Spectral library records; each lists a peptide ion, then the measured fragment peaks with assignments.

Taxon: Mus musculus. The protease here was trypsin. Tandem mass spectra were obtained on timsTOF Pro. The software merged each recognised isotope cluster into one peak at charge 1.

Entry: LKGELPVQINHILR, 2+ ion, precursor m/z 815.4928
270.179	3	?
299.138	2	?
315.163	1	internal KGE
325.223	2	?
339.247	1	?
343.158	3	?
354.211	1	?
399.199	1	?
401.296	2	?
410.187	1	?
412.286	1	?
416.253	1	?
428.247	11	b4
447.269	5	y7(2+)
456.243	7	?
473.249	2	?
496.273	3	?
503.123	2	?
513.342	10	?
524.294	2	?
538.343	1	y4
540.211	1	?
541.329	10	b5
546.341	2	?
556.819	1	?
580.825	2	?
597.310	1	?
599.339	1	?
607.327	1	?
609.357	1	?
611.293	2	?
621.782	2	?
651.311	2	?
652.385	8	y5
653.268	2	?
653.798	2	?
660.287	2	?
664.848	4	?
666.723	2	?
673.280	2	?
676.372	2	?
677.369	2	?
727.402	2	?
729.783	2	?
737.453	3	b7
743.369	2	?
764.902	4	?
765.478	2	y6
767.467	2	?
793.478	3	?
806.752	2	?
807.380	3	?
817.385	5	?
865.377	3	?
865.493	2	?
866.405	2	?
876.506	1	y7-17
877.336	2	?
890.374	1	?
891.380	1	?
893.532	3	y7
946.578	1	?
955.528	1	?
968.447	1	?
977.494	1	?
1004.462	1	?
1089.645	8	?
1089.658	32	y9
1091.649	5	?
1092.621	2	b10
1098.522	2	?
1103.586	1	?
1108.531	1	?
1130.541	1	?
1133.396	1	?
1190.539	1	?
1203.735	2	?
1220.602	1	?
1251.668	1	?
1305.578	1	?
1388.797	8	y12
1389.829	3	?
1402.648	18	?
1516.898	7	y13
1569.764	2	?
1611.963	11	?
1629.976	100	p
1631.753	3	?
1632.875	2	?
Posterior probability: 0.99